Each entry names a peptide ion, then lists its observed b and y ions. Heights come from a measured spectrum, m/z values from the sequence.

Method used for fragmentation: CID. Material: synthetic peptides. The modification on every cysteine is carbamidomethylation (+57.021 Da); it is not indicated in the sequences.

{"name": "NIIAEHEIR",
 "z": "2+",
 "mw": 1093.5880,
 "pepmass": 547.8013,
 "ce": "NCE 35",
 "peaks": [[175.119, 4, "y1"], [228.134, 24, "b2"], [277.656, 1, "y4^2"], [288.203, 25, "y2"], [339.682, 1, "b6^2"], [341.218, 22, "b3"], [342.177, 4, "y5^2"], [377.696, 6, "y6^2"], [412.255, 4, "b4"], [417.246, 9, "y3"], [434.238, 100, "y7^2"], [460.745, 1, "b8^2"], [490.780, 16, "y8^2"], [541.298, 1, "b5"], [554.305, 17, "y4"], [678.357, 5, "b6"], [683.347, 28, "y5"], [754.384, 93, "y6"], [807.400, 23, "b7"], [867.468, 92, "y7"], [920.484, 6, "b8"], [980.552, 1, "y8"]]}

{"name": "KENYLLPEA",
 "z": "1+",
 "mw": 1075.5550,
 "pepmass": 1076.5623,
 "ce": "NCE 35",
 "peaks": [[316.150, 1, "y3"], [372.188, 6, "b3"], [429.234, 1, "y4"], [535.251, 7, "b4"], [542.318, 1, "y5"], [648.335, 18, "b5"], [705.382, 1, "y6"], [761.419, 100, "b6"], [819.425, 1, "y7"], [858.472, 3, "b7"], [948.467, 1, "y8"], [987.515, 4, "b8"]]}

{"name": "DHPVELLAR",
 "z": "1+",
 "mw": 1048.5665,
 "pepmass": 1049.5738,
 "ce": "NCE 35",
 "peaks": [[350.146, 1, "b3"], [359.240, 1, "y3"], [449.214, 1, "b4"], [472.324, 3, "y4"], [578.257, 1, "b5"], [601.367, 1, "y5"], [691.341, 2, "b6"], [700.435, 1, "y6"], [797.488, 3, "y7"], [804.425, 3, "b7"], [875.462, 4, "b8"], [934.547, 100, "y8"]]}

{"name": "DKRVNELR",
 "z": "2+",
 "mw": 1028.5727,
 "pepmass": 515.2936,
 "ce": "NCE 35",
 "peaks": [[175.119, 7, "y1"], [244.129, 2, "b2"], [250.153, 1, "b4^2"], [266.148, 1, "y4^2"], [288.203, 17, "y2"], [393.733, 4, "y6^2"], [400.230, 3, "b3"], [417.246, 2, "y3"], [428.238, 3, "b7^2"], [457.780, 100, "y7^2"], [499.299, 6, "b4"], [531.289, 2, "y4"], [613.342, 2, "b5"], [630.357, 4, "y5"], [742.384, 11, "b6"], [786.458, 4, "y6"], [855.468, 5, "b7"], [914.553, 1, "y7"]]}

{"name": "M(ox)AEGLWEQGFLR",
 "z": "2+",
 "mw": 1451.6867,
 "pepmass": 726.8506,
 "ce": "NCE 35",
 "peaks": [[219.080, 5, "b2"], [288.203, 10, "y2"], [348.122, 16, "b3"], [375.201, 1, "y6^2"], [405.144, 6, "b4"], [435.271, 9, "y3"], [468.240, 2, "y7^2"], [492.293, 37, "y4"], [518.228, 24, "b5"], [524.782, 1, "y8^2"], [553.293, 1, "y9^2"], [617.814, 4, "y10^2"], [620.352, 34, "y5"], [653.333, 2, "y11^2"], [704.307, 25, "b6"], [749.394, 55, "y6"], [833.350, 14, "b7"], [935.473, 100, "y7"], [961.408, 15, "b8"], [1018.430, 5, "b9"], [1048.557, 11, "y8"], [1105.579, 45, "y9"], [1165.498, 9, "b10"], [1234.621, 18, "y10"], [1278.582, 10, "b11"], [1305.659, 1, "y11"]]}

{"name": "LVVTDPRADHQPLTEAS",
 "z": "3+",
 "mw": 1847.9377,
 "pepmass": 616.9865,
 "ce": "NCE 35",
 "peaks": [[177.087, 1, "y2"], [213.160, 5, "b2"], [306.130, 1, "y3"], [312.228, 2, "b3"], [391.232, 1, "b7^2"], [407.177, 1, "y4"], [413.276, 1, "b4"], [426.751, 1, "b8^2"], [441.719, 1, "y8^2"], [484.264, 1, "b9^2"], [499.233, 1, "y9^2"], [520.261, 1, "y5"], [528.303, 7, "b5"], [534.751, 1, "y10^2"], [552.793, 1, "b10^2"], [661.328, 24, "y12^2"], [665.349, 1, "b12^2"], [718.842, 2, "y13^2"], [721.891, 1, "b13^2"], [745.373, 1, "y7"], [769.366, 6, "y14^2"], [772.415, 1, "b14^2"], [781.457, 1, "b7"], [818.900, 100, "y15^2"], [836.936, 4, "b15^2"], [852.494, 1, "b8"], [868.434, 3, "y16^2"], [872.455, 14, "b16^2"], [882.432, 1, "y8"], [967.521, 1, "b9"], [997.458, 1, "y9"], [1104.580, 1, "b10"], [1232.638, 1, "b11"], [1321.650, 1, "y12"], [1537.724, 1, "y14"]]}

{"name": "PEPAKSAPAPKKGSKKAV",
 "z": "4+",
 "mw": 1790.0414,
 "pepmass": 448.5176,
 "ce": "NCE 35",
 "peaks": [[149.109, 1, "y4^3"], [159.113, 1, "y3^2"], [189.123, 3, "y2"], [197.127, 1, "y6^3"], [223.160, 1, "y4^2"], [227.103, 61, "b2"], [239.825, 1, "y7^3"], [262.147, 7, "b5^2"], [266.676, 1, "y5^2"], [282.524, 1, "y8^3"], [295.187, 3, "y6^2"], [305.663, 3, "b6^2"], [314.875, 2, "y9^3"], [317.218, 5, "y3"], [324.155, 2, "b3"], [338.554, 1, "y10^3"], [341.182, 17, "b7^2"], [359.235, 27, "y7^2"], [370.905, 100, "y11^3"], [389.708, 2, "b8^2"], [394.584, 5, "y12^3"], [395.193, 20, "b4"], [401.568, 26, "b12^3"], [420.575, 3, "b13^3"], [423.594, 16, "y13^3"], [425.227, 8, "b9^2"], [466.293, 6, "y14^3"], [471.808, 22, "y9^2"], [473.753, 2, "b10^2"], [507.327, 9, "y10^2"], [532.345, 3, "y5"], [534.982, 15, "b16^3"], [537.801, 8, "b11^2"], [555.853, 98, "y11^2"], [558.661, 4, "b17^3"], [565.337, 49, "y17^3"], [589.367, 19, "y6"], [591.372, 28, "y12^2"], [601.848, 2, "b12^2"], [610.320, 1, "b6"], [630.359, 1, "b13^2"], [634.888, 46, "y13^2"], [681.357, 8, "b7"], [698.935, 15, "y14^2"], [717.462, 7, "y7"], [734.454, 6, "y15^2"], [737.922, 1, "b15^2"], [778.409, 1, "b8"], [845.557, 1, "y8"], [849.446, 6, "b9"], [942.609, 2, "y9"], [1013.647, 1, "y10"], [1110.699, 1, "y11"]]}

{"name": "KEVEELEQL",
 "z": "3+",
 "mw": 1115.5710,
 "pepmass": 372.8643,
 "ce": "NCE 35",
 "peaks": [[132.102, 11, "y1"], [258.145, 6, "b2"], [260.160, 2, "y2"], [308.153, 3, "b5^2"], [389.203, 1, "y3"], [429.216, 14, "b7^2"], [486.256, 1, "b4"], [493.245, 100, "b8^2"], [502.287, 14, "y4"], [615.298, 1, "b5"], [631.330, 1, "y5"], [728.383, 1, "b6"], [760.372, 1, "y6"], [857.425, 1, "b7"], [859.441, 1, "y7"]]}

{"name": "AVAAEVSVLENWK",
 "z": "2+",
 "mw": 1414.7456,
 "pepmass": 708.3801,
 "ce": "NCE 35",
 "peaks": [[242.150, 4, "b3"], [313.187, 6, "b4"], [333.192, 11, "y2"], [438.235, 1, "y7^2"], [442.230, 23, "b5"], [447.235, 50, "y3"], [541.298, 36, "b6"], [552.290, 1, "y9^2"], [576.278, 99, "y4"], [587.809, 2, "y10^2"], [623.327, 13, "y11^2"], [628.330, 18, "b7"], [689.362, 88, "y5"], [727.398, 15, "b8"], [788.430, 35, "y6"], [840.483, 52, "b9"], [875.462, 100, "y7"], [969.525, 38, "b10"], [974.531, 48, "y8"], [1083.568, 11, "b11"], [1103.573, 23, "y9"], [1174.610, 11, "y10"], [1245.647, 15, "y11"], [1269.647, 15, "b12"]]}

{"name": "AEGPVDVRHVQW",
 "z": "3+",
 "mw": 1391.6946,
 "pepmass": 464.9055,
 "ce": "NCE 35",
 "peaks": [[201.087, 14, "b2"], [205.097, 2, "y1"], [258.108, 1, "b3"], [333.156, 1, "y2"], [355.161, 1, "b4"], [363.196, 1, "y5^2"], [412.717, 25, "b8^2"], [412.730, 25, "y6^2"], [432.224, 1, "y3"], [454.230, 1, "b5"], [470.243, 1, "y7^2"], [481.246, 1, "b9^2"], [519.778, 1, "y8^2"], [530.780, 2, "b10^2"], [568.304, 5, "y9^2"], [569.257, 8, "b6"], [569.283, 8, "y4"], [594.810, 10, "b11^2"], [596.815, 100, "y10^2"], [661.336, 6, "y11^2"], [668.325, 1, "b7"], [725.384, 1, "y5"], [824.426, 1, "b8"], [824.453, 1, "y6"], [939.480, 1, "y7"], [1060.553, 1, "b10"]]}